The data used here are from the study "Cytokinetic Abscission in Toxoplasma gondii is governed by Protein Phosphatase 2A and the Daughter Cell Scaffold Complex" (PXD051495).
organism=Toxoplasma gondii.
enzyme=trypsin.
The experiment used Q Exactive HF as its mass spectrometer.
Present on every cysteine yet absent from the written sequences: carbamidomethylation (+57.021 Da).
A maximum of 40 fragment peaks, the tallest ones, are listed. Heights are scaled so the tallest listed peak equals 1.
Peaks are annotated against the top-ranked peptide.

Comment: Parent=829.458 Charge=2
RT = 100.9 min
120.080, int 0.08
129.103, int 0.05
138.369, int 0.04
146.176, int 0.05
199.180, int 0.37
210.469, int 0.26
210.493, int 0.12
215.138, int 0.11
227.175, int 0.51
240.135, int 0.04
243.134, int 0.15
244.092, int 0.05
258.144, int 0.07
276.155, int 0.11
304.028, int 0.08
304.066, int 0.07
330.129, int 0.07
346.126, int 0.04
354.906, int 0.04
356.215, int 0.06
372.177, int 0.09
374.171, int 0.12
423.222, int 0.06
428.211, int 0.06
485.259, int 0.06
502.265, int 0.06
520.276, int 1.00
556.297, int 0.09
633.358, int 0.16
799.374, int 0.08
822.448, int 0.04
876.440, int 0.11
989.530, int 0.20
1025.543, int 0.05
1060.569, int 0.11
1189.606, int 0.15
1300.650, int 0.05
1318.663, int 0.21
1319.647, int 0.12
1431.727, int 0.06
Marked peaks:
- y2+, 276.155
- y3+, 423.222
- y4+, 520.276
- y5+, 633.358
- y7+, 876.440
- y8+, 989.530
- y9+, 1060.569
- y10+, 1189.606
- y11+, 1318.663
- y12+, 1431.727
- b2+, 227.175
- b9+, 1025.543
- y1-H2O+, 129.103
- y2-H2O+, 258.144
- y4-H2O+, 502.265
- y11-H2O+, 1300.650
- a2+, 199.180
- int(IE-CO), 215.138
- int(IE), 243.134
- int(NE), 244.092
- int(EEA), 330.129
- int(LIE), 356.215
- int(IEE), 372.177
- int(PFE), 374.171
- int(EALN), 428.211
- int(LIEE), 485.259
- immonium F, 120.080
What it could be:
#1 LLIEEALNELPFEK: confident, 99%
Mods: none
Molecular formula: C77H124N16O24
Theoretical neutral mass: 1656.8974 Da
Intensity explained: 80%
Backbone bonds with an ion: 10 of 13
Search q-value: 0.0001
Protein: Uracil phosphoribosyltransferase (uprt, Q26998)
Protein positions: 72-85
Measured neutral mass: 1656.901 Da
Order taken from the database: N8-E9, E13-K14